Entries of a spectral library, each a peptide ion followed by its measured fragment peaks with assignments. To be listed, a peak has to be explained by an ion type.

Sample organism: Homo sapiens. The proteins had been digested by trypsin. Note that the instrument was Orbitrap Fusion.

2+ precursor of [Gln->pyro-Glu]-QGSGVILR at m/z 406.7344
MZ 112.0870 | height 19 | ion immonium R-NH3; MZ 129.1024 | height 146 | ion internal GV-CO; MZ 145.0618 | height 31 | ion internal GS; MZ 157.0980 | height 19 | ion internal GV; MZ 158.0929 | height 45 | ion y(1)-NH3; MZ 169.0608 | height 55 | ion b(2); MZ 175.1192 | height 525 | ion y(1); MZ 199.1814 | height 56 | ion internal IL-CO;
MZ 227.1756 | height 27 | ion internal IL; MZ 238.0828 | height 89 | ion b(3)-H2O; MZ 256.0936 | height 88 | ion b(3); MZ 271.1769 | height 99 | ion y(2)-NH3; MZ 285.1212 | height 85 | ion a(4); MZ 288.2045 | height 403 | ion y(2); MZ 295.1053 | height 192 | ion b(4)-H2O; MZ 313.1160 | height 248 | ion b(4);
MZ 384.1906 | height 240 | ion a(5); MZ 384.2649 | height 37 | ion y(3)-NH3; MZ 401.2899 | height 1000 | ion y(3); MZ 412.1845 | height 63 | ion b(5); MZ 500.3596 | height 192 | ion y(4); MZ 557.3806 | height 164 | ion y(5); MZ 627.3886 | height 250 | ion y(6)-NH3; MZ 644.4061 | height 29 | ion y(6)
Assignment confidence: 99%

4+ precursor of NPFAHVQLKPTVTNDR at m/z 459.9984
MZ 110.0713 | height 133 | ion immonium H; MZ 120.0808 | height 77 | ion immonium F; MZ 171.1131 | height 69 | ion internal PT-CO; MZ 175.1191 | height 327 | ion y(1); MZ 181.0973 | height 65 | ion internal PT-H2O; MZ 199.1084 | height 65 | ion internal PT; MZ 209.1037 | height 114 | ion internal AH; MZ 228.1349 | height 58 | ion internal VQ;
MZ 242.1869 | height 65 | ion internal LK; MZ 290.1472 | height 109 | ion y(2); MZ 308.1732 | height 61 | ion internal AHV; MZ 356.1732 | height 68 | ion internal FAH; MZ 387.1639 | height 74 | ion y(3)-NH3; MZ 401.7089 | height 185 | ion y(7)^2+; MZ 404.1915 | height 445 | ion y(3); MZ 424.2402 | height 107 | ion y(11)^3+;
MZ 431.4913 | height 75 | ion y(15)^4+; MZ 453.2285 | height 75 | ion internal PFAH; MZ 465.7586 | height 55 | ion y(8)^2+; MZ 469.9320 | height 66 | ion y(12)^3+; MZ 470.2668 | height 87 | ion y(12)^3+ isotope; MZ 488.2139 | height 55 | ion y(4)-NH3; MZ 493.6104 | height 101 | ion y(13)^3+; MZ 505.2397 | height 1000 | ion y(4);
MZ 542.6344 | height 59 | ion y(14)^3+; MZ 577.3210 | height 65 | ion y(10)-H2O^2+; MZ 577.8198 | height 130 | ion y(10)-NH3^2+; MZ 604.3090 | height 276 | ion y(5); MZ 635.8638 | height 111 | ion y(11)^2+; MZ 705.3584 | height 188 | ion y(6); MZ 784.4010 | height 105 | ion y(7)-H2O; MZ 802.4114 | height 625 | ion y(7);
MZ 930.5078 | height 68 | ion y(8)
Assignment confidence: 99%

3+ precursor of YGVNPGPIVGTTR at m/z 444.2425
MZ 136.0758 | height 228 | ion immonium Y; MZ 155.0818 | height 66 | ion internal PG; MZ 175.1193 | height 163 | ion y(1); MZ 183.1495 | height 331 | ion internal PI-CO; MZ 211.1446 | height 82 | ion internal PI; MZ 214.1192 | height 69 | ion internal VN; MZ 221.0924 | height 120 | ion b(2); MZ 259.1412 | height 75 | ion y(2)-NH3;
MZ 271.1418 | height 59 | ion internal GVN; MZ 320.1616 | height 88 | ion b(3); MZ 365.2205 | height 88 | ion internal PGPI; MZ 372.2260 | height 55 | ion y(7)^2+; MZ 377.2164 | height 111 | ion y(3); MZ 416.2271 | height 115 | ion y(4)-H2O; MZ 417.2145 | height 60 | ion y(4)-NH3; MZ 434.2359 | height 840 | ion y(4);
MZ 515.2967 | height 68 | ion y(5)-H2O; MZ 516.2849 | height 53 | ion y(5)-NH3; MZ 533.3076 | height 1000 | ion y(5); MZ 571.2559 | height 321 | ion b(6)-NH3; MZ 588.2823 | height 392 | ion b(6); MZ 646.3905 | height 306 | ion y(6); MZ 668.3096 | height 83 | ion b(7)-NH3; MZ 685.3381 | height 64 | ion b(7);
MZ 743.4465 | height 370 | ion y(7); MZ 781.3972 | height 66 | ion b(8)-NH3; MZ 798.4201 | height 98 | ion b(8); MZ 800.4630 | height 65 | ion y(8); MZ 897.5212 | height 47 | ion y(9)
Assignment confidence: 99%

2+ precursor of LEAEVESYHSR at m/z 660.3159
MZ 110.0712 | height 165 | ion immonium H; MZ 173.0924 | height 398 | ion internal EA-CO; MZ 175.1194 | height 568 | ion y(1); MZ 201.0880 | height 303 | ion internal EA; MZ 215.1397 | height 663 | ion a(2); MZ 243.1349 | height 811 | ion b(2); MZ 314.1707 | height 312 | ion b(3); MZ 399.2142 | height 288 | ion y(3);
MZ 439.2100 | height 254 | ion y(7)^2+; MZ 539.2550 | height 247 | ion y(9)^2+; MZ 562.2712 | height 257 | ion y(4); MZ 649.3084 | height 621 | ion y(5); MZ 760.3488 | height 238 | ion y(6)-H2O; MZ 778.3537 | height 850 | ion y(6); MZ 877.4232 | height 1000 | ion y(7); MZ 1006.4777 | height 383 | ion y(8);
MZ 1077.5020 | height 880 | ion y(9)
Assignment confidence: 99%

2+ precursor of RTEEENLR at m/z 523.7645
MZ 112.0870 | height 41 | ion immonium R-NH3; MZ 157.1088 | height 54 | ion y(1)-H2O; MZ 158.0927 | height 66 | ion y(1)-NH3; MZ 175.1191 | height 256 | ion y(1); MZ 271.1759 | height 52 | ion y(2)-NH3; MZ 288.2054 | height 28 | ion y(2); MZ 357.1777 | height 20 | ion internal ENL; MZ 387.2008 | height 52 | ion b(3);
MZ 402.2485 | height 89 | ion y(3); MZ 514.7602 | height 359 | ion p-H2O^2+; MZ 515.2560 | height 1000 | ion p-NH3^2+; MZ 516.2497 | height 152 | ion b(4); MZ 531.2901 | height 66 | ion y(4); MZ 617.2960 | height 42 | ion a(5); MZ 628.2687 | height 40 | ion b(5)-NH3; MZ 645.2880 | height 114 | ion b(5);
MZ 742.3092 | height 58 | ion b(6)-NH3; MZ 759.3325 | height 216 | ion b(6); MZ 844.4271 | height 109 | ion a(7); MZ 872.4150 | height 128 | ion b(7); MZ 890.4274 | height 193 | ion y(7)
Assignment confidence: 99%